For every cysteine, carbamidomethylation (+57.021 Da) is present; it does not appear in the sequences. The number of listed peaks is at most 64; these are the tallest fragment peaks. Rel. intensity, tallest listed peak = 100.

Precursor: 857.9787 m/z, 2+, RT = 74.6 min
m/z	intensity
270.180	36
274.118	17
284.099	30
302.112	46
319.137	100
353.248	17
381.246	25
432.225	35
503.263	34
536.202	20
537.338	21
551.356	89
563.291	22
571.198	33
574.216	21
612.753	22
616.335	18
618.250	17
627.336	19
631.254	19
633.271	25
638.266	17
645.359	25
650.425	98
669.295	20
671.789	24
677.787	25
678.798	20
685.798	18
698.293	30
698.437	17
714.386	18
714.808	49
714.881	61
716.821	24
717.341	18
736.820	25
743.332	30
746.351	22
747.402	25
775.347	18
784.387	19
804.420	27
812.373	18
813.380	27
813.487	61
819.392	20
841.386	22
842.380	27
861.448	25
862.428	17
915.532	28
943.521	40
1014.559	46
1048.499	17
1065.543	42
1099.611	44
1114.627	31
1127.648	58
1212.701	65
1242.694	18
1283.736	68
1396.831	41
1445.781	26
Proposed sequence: AVVPLGLYTGQLALNW [99%]
Mods: none
Precursor mass error: -1.5 ppm
Cleavages seen: 8 of 15
Source protein: Translocator protein (TSPO, P30536)
Location: 78-93
Species: Homo sapiens
Specificity: one end was not made by the enzyme
Order taken from the database: A1-V3, P4-G6, T9-Q11, N15-W16
Marked peaks: y2 +NW (319.137), y3 +L (432.225), y4 +A (503.263), y9 (1065.543), y13 (1445.781), b3 +AVV (270.180), b6 +PLG (537.338), b7 +L (650.425), b8 +Y (813.487), b11 +TGQ (1099.611), b12 +L (1212.701), b13 +A (1283.736), b14 +L (1396.831), y2-NH3 (302.112), y9-NH3 (1048.499), int. PLGLYT (645.359)

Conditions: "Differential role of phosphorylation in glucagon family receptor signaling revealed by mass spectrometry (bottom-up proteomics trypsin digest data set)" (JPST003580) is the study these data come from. The sample was prepared from Homo sapiens. Experimental condition: strain: FreeStyle 293-F; material: cells; treatment: biotinylated GCGR agonist; dose: 1 µM; time: 10 min. Protease for the digest: trypsin.